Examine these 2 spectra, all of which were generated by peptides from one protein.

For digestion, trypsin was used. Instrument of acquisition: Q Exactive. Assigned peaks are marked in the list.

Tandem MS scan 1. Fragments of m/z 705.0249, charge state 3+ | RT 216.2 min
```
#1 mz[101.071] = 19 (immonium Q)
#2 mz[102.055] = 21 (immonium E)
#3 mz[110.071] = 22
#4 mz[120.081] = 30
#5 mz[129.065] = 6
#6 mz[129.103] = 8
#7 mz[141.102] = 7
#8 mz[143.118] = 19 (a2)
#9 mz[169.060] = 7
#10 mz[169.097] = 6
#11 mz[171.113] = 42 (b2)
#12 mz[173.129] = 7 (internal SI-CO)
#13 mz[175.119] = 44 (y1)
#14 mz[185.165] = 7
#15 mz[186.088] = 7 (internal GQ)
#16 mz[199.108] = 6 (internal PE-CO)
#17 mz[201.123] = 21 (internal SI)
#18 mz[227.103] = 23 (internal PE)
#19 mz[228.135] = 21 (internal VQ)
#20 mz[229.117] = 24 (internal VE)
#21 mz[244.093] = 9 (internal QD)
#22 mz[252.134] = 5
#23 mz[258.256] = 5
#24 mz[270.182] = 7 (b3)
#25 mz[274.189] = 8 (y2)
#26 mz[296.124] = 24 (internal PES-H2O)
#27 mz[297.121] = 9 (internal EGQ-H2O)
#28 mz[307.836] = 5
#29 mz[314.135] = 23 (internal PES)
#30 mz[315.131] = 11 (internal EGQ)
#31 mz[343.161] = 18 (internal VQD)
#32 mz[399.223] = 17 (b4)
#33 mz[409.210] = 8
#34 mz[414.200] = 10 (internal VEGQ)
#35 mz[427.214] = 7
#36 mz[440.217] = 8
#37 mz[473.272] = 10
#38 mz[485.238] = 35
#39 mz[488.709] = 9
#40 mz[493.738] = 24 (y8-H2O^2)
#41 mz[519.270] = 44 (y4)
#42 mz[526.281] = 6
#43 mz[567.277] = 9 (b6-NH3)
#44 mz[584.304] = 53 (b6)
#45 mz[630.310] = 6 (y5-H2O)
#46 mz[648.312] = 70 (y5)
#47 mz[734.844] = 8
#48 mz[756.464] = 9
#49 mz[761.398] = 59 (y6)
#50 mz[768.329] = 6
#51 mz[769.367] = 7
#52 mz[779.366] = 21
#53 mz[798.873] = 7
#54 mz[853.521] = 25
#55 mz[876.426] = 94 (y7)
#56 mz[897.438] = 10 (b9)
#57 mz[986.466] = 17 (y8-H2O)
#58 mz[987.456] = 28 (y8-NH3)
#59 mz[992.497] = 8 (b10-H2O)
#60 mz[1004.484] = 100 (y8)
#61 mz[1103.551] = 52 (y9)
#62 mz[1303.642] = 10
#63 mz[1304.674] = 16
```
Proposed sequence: VAVEGQPESIVQDIENMVR (confident, 99%)

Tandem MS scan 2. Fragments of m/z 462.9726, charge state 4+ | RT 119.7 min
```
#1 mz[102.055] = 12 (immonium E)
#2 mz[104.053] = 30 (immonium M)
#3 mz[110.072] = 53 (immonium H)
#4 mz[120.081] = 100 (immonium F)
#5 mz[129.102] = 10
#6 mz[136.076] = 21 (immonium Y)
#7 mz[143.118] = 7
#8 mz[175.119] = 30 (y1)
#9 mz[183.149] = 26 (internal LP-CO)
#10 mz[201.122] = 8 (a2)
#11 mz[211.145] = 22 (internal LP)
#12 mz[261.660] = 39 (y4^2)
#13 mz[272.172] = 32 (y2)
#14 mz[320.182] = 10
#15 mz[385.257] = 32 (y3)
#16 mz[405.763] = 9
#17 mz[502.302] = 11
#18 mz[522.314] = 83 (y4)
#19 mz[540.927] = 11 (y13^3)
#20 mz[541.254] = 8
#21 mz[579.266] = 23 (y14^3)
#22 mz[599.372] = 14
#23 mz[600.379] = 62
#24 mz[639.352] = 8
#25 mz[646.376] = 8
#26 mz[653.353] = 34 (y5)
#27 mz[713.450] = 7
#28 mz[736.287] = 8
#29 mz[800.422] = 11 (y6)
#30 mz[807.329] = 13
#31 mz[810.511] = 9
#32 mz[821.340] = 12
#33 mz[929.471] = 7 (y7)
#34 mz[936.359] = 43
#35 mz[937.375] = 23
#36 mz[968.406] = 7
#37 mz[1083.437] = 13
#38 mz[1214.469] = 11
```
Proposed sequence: IDGDREYAEFMHLPR (confident, 99%)

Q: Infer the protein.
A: Dynamin-related protein (SHCRBa_165_I15_R_180, A0A059Q333, Saccharum hybrid).

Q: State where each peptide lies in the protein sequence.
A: IDGDREYAEFMHLPR (79-93), VAVEGQPESIVQDIENMVR (148-166).

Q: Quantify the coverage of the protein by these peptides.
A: 6% coverage, from 34 of 609 residues.